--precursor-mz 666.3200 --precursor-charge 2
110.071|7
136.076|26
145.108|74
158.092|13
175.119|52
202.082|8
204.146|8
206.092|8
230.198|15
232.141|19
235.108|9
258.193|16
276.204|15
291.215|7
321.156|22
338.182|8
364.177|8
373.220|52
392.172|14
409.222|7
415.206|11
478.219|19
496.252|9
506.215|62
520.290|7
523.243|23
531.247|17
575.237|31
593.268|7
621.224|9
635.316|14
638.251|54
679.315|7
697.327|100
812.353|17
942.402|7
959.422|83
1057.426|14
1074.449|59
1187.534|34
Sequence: (itraq4)-IN(deam)FDSNSAYR
Chance of being right: 99%
PTMs: an iTRAQ 4-plex tag on the N-terminus and deamidation on N2
Calculated mass: 1330.6275 Da
Error: -1.6 ppm
Explained intensity: 64%
Cleavages seen: 8 of 9
Measured neutral mass: 1330.625 Da
Order taken from the database: S5-N6
Identified fragments: 175.119 y(1) | 338.182 y(2) | 409.222 y(3) | 496.252 y(4) | 697.327 y(6) | 812.353 y(7) | 959.422 y(8) | 1074.449 y(9) | 258.193 b(1) | 373.220 b(2) | 520.290 b(3) | 635.316 b(4) | 158.092 y(1)-NH3 | 321.156 y(2)-NH3 | 593.268 y(5)-NH3 | 679.315 y(6)-H2O | 942.402 y(8)-NH3 | 1057.426 y(9)-NH3 | 230.198 a(1) | 202.082 internal SN | 235.108 internal AY | 136.076 Imm-Y | 145.108 intact tag

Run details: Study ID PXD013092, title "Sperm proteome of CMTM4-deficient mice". Source species: Mus musculus. Sample conditions: material: sperm; itraq mix: Cmtm4 knockout and wild type. For digestion, trypsin was used. These spectra were measured on Q Exactive.